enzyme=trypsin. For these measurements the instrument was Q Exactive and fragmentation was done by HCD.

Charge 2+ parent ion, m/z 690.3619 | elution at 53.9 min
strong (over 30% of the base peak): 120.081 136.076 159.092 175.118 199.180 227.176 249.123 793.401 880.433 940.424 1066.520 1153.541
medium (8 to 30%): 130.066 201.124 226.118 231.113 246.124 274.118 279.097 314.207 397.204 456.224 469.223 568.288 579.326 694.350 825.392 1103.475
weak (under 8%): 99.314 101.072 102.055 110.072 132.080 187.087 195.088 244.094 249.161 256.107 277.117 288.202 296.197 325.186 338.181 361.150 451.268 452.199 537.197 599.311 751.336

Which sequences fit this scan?
1) LLSWSPQVMYR | confident, 99%

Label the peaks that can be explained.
[(101.072, "immonium Q"), (136.076, "immonium Y"), (159.092, "immonium W"), (175.118, "y1"), (199.180, "a2"), (201.124, "int LS"), (226.118, "int PQ"), (227.176, "b2"), (246.124, "int SW-CO"), (256.107, "int SW-H2O"), (274.118, "int SW"), (296.197, "b3-H2O"), (314.207, "b3"), (325.186, "int PQV"), (338.181, "y2"), (361.150, "int SWS"), (397.204, "y6^2"), (452.199, "y3-NH3"), (456.224, "int PQVM"), (469.223, "y3"), (568.288, "y4"), (793.401, "y6"), (880.433, "y7"), (1066.520, "y8"), (1153.541, "y9")]

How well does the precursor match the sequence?
The calculated m/z equals 690.3606; accordingly, the error equals +1.8 ppm.

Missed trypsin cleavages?
No.

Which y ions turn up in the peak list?
y1, y2, y3, y4, y6, y7, y8 and y9.